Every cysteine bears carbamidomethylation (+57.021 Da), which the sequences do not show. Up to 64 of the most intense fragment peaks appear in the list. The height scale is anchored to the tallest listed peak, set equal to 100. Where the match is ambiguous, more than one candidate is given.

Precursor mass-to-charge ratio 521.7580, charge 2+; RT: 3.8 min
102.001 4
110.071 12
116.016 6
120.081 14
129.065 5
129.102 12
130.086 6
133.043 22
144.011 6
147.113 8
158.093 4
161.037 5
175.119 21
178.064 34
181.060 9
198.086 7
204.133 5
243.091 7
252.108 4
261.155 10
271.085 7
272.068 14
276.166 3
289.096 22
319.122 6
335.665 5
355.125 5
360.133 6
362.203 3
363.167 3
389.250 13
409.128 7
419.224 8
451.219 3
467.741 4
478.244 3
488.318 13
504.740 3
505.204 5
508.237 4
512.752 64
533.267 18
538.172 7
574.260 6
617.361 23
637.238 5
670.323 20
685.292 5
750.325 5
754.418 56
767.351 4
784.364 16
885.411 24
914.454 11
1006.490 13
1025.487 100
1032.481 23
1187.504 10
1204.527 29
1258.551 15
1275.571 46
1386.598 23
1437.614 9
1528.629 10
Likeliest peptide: QCHEVLTR (prob. 99%)
Modifications: only the fixed ones
Elemental formula: C42H71N15O14S
Theoretical neutral mass: 1041.5026 Da
Mass error: -1.1 ppm
Share of listed intensity explained: 36%
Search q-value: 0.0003
Measured neutral mass: 1041.501 Da
Order taken from the database: none
Explained peaks:
175.119	y1+
276.166	y2+
389.250	y3+
488.318	y4+
617.361	y5+
754.418	y6+
914.454	y7+
289.096	b2+
767.351	b6+
158.093	y1-NH3+
271.085	b2-H2O+
272.068	b2-NH3+
409.128	b3-NH3+
538.172	b4-NH3+
637.238	b5-NH3+
319.122	b5-NH3++
750.325	b6-NH3+
512.752	parent-H2O++
110.071	Imm-H
133.043	Imm-C(cam)

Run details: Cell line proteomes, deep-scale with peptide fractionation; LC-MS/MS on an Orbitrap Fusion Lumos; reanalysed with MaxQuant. Protease used: trypsin. Acquired on Orbitrap Fusion Lumos.